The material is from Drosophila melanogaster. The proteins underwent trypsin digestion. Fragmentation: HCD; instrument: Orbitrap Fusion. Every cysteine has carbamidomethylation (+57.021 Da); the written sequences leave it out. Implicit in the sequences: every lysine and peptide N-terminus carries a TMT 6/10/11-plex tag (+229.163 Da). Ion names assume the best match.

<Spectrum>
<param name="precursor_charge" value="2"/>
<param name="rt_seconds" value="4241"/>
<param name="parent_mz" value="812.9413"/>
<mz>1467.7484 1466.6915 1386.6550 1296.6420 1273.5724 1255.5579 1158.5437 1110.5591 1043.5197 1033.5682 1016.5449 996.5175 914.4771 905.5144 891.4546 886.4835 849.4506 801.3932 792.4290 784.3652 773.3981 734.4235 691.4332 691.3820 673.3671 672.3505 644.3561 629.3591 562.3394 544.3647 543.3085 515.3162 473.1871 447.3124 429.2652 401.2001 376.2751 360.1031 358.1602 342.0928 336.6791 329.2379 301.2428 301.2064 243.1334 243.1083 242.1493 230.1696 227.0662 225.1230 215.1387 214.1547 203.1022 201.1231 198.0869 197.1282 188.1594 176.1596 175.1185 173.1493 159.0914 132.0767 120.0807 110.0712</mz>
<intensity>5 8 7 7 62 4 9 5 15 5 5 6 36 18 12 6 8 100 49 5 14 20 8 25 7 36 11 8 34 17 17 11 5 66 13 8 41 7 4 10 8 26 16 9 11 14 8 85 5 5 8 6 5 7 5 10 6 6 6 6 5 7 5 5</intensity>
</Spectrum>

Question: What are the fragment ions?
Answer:
ion	m/z
immonium F	120.08
immonium W	159.09
intact tag	230.17
a1	301.24
b1	329.24
y1	376.28
y2	447.31
b2	515.32
b3	629.36
y5	734.42
y6	849.45
b5	891.45
y7	996.52
y8	1110.56
y9	1296.64

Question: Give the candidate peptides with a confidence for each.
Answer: VWNFDGTEAK
ID confidence: 0.99

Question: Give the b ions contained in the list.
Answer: b1, b2, b3 and b5.

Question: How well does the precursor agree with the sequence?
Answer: Compared with the calculated m/z (812.9404), the error amounts to +1.1 ppm.